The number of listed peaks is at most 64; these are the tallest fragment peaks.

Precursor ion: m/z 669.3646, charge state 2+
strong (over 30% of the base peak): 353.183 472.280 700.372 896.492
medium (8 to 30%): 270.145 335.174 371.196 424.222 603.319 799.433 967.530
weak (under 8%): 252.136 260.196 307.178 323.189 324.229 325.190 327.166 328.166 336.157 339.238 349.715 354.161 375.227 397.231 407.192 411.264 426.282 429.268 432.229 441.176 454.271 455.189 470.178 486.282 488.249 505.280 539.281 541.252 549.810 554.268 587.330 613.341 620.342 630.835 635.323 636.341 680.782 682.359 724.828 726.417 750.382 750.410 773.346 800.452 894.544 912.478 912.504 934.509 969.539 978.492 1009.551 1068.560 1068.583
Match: (fo)-LQTAPVPMPDLK [90%]
Modifications: formylation on the N-terminus | Formula: C60H100N14O18S | Monoisotopic mass: 1336.7061 Da | Matched intensity: 73% | Bonds covered: 9 of 11 | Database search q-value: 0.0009 | Source protein: Microtubule-associated protein tau (MAPT, P10636) | Position in protein: 560-571 | Neutral mass: 1336.715 Da
Annotation: 700.37 = y6; 896.49 = y8; 353.18 = b3-H2O; 472.28 = y4; 424.22 = b4-H2O; 270.15 = b2; 371.20 = b3; 603.32 = y5; 967.53 = y9; 799.43 = y7; 554.27 = int. PMPDL; 252.14 = b2-H2O; 1068.58 = y10; 260.20 = y2; 354.16 = b3-NH3; 682.36 = y6-H2O; 375.23 = y3; 620.34 = b6-H2O; 539.28 = b5; 454.27 = y4-H2O

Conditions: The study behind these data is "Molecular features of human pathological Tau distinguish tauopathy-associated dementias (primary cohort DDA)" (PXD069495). Sample from Homo sapiens. Sample conditions: material: cerebral cortex; clinical group: chronic traumatic encephalopathy; extract: sarkosyl-insoluble fraction. The proteins underwent trypsin digestion. Mass spectrometer: timsTOF Pro.